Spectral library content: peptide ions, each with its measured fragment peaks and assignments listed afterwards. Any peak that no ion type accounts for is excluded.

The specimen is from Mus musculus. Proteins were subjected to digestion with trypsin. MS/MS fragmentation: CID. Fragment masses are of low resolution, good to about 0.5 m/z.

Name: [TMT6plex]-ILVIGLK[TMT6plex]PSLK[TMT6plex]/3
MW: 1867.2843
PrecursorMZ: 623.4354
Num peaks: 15
343.28 12 b1
376.24 32 y1
456.36 14 b2
516.27 8 y5^2+
555.23 19 b3
598.27 100 b7^2+
600.80 19 y7^2+
640.21 8 a4
657.24 16 y8^2+
673.27 67 y4
674.40 12 y4 iso1
706.89 15 y9^2+
725.19 12 b5
747.37 9 b10^2+
763.50 43 y10^2+
Match confidence: confident